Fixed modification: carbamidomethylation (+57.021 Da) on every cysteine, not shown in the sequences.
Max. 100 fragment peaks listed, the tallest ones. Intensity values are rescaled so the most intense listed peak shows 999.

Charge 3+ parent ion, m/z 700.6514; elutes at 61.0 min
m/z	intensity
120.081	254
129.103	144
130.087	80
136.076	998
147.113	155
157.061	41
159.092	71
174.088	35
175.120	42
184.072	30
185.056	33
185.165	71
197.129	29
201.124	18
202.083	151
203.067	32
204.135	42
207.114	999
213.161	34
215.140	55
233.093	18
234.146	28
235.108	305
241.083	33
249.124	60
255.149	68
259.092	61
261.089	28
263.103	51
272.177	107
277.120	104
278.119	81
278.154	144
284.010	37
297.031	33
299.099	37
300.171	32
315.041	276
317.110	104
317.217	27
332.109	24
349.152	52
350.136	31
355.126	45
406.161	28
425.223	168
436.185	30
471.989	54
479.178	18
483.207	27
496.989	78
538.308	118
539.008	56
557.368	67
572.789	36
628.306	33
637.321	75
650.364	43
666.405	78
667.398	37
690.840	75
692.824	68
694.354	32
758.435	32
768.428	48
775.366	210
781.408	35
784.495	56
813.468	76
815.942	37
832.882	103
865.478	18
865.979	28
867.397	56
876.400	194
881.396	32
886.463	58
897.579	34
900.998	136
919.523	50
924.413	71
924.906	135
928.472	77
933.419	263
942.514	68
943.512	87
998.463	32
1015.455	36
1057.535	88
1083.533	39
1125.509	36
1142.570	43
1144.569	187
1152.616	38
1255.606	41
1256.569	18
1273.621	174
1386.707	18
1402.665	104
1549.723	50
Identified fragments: {"147.113": "y1", "278.154": "y2", "425.223": "y3", "538.308": "y4", "666.405": "y5", "813.468": "y6", "942.514": "y7", "1057.535": "y8", "1144.569": "y9", "572.789": "y9++", "1273.621": "y10", "637.321": "y10++", "1402.665": "y11", "1549.723": "y12", "775.366": "y12++", "832.882": "y13++", "876.400": "y14++", "933.419": "y15++", "235.108": "b2", "349.152": "b3", "436.185": "b4", "129.103": "y1-H2O", "130.087": "y1-NH3", "1255.606": "y10-H2O", "628.306": "y10-H2O++", "692.824": "y11-H2O++", "867.397": "y14-H2O++", "924.413": "y15-H2O++", "924.906": "y15-NH3++", "207.114": "a2", "174.088": "int. NS-CO", "184.072": "int. NS-H2O", "185.056": "int. SD-H2O", "202.083": "int. NS", "203.067": "int. SD", "241.083": "int. EE-H2O", "249.124": "int. FE-CO", "259.092": "int. EE", "263.103": "int. DF", "277.120": "int. FE", "299.099": "int. NSD-H2O", "317.110": "int. NSD", "332.109": "int. ESD", "350.136": "int. SDF", "406.161": "int. FEE", "479.178": "int. SDFE", "120.081": "imm(F)", "136.076": "imm(Y)"}
Plausible peptides: {"AYNSDFEESDEFKLFMK": "99%"}
Elemental formula: C95H134N20O32S
Calculated mass: 2098.9194 Da
Precursor mass error: +6.2 ppm
Explained intensity: 71%
Backbone bonds with an ion: 15 of 16
Taxon: Homo sapiens
Precursor neutral mass: 2098.932 Da
Order not shown by the fragments: A1-Y2

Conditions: Organism(s): Homo sapiens. Enzyme used for proteolysis: trypsin. MS2 fragmentation method: HCD.